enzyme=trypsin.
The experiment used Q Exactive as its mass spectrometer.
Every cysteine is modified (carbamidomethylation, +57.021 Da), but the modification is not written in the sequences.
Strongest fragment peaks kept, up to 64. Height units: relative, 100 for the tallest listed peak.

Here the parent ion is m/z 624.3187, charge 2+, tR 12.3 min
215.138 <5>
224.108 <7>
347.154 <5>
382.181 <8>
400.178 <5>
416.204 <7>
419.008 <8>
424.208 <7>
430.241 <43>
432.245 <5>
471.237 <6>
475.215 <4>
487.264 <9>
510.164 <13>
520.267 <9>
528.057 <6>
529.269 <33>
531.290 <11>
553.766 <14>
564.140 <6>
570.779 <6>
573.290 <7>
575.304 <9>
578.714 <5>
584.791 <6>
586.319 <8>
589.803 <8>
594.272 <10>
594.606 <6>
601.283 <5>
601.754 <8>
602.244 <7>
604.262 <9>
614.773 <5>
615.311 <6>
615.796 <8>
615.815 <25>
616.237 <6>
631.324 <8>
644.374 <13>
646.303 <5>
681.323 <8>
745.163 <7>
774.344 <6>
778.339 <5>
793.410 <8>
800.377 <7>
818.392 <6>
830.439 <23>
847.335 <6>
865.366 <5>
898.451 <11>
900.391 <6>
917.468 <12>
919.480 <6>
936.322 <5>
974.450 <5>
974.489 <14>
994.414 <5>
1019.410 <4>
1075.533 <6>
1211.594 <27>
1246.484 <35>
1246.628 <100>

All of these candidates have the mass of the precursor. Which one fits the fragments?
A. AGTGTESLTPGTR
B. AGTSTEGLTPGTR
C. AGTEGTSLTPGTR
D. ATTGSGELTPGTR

Final answer: D, ATTGSGELTPGTR.

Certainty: near certain
What each peak is: 430.24 (y4), 531.29 (y5), 644.37 (y6), 830.44 (y8), 917.47 (y9), 974.49 (y10), 1075.53 (y11), 475.22 (b6), 604.26 (b7), 818.39 (b9), 529.27 (y11-18(2+)), 400.18 (b5-18), 800.38 (b9-18), 615.31 (p-18(2+)), 615.80 (p-17(2+)), 347.15 (int. TTGS)